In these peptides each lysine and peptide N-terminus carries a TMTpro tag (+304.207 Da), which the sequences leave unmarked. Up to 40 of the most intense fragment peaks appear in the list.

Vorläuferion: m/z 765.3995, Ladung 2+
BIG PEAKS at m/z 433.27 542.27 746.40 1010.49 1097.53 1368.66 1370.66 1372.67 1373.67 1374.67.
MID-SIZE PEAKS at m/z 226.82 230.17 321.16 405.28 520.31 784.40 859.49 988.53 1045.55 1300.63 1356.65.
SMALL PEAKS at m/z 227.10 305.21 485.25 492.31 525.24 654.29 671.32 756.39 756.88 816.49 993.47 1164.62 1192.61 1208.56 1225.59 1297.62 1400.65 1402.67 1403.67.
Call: QSPEIEGFYR, near certain, 99%
Modifications: only the fixed ones
Calculated monoisotopic mass: 1528.7846 Da
Error: -0.1 ppm
Matched intensity: 44%
Backbone bonds with an ion: 7 of 9
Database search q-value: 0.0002
Species: Bdellovibrio bacteriovorus
Ion assignments: 227.10 -> internal-PE, 305.21 -> tag ion, 321.16 -> y2-NH3, 405.28 -> a1, 433.27 -> b1, 485.25 -> y3, 492.31 -> a2, 520.31 -> b2, 525.24 -> y4-NH3, 542.27 -> y4, 654.29 -> y5-NH3, 671.32 -> y5, 746.40 -> b4, 756.39 -> parent-H2O++, 756.88 -> parent-NH3++, 784.40 -> y6, 859.49 -> b5, 988.53 -> b6, 993.47 -> y8-NH3, 1010.49 -> y8, 1045.55 -> b7, 1097.53 -> y9, 1164.62 -> a8, 1192.61 -> b8

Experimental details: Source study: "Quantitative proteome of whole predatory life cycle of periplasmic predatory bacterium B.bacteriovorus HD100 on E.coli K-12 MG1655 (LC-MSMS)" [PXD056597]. Biological source: Bdellovibrio bacteriovorus HD100. Sample details: strain: HD100 and K-12 MG1655; material: cell pellet; genotype: wild type; medium: Ca/HEPES buffer. Proteolysis: trypsin. The mass spectrometer was Orbitrap Fusion Lumos.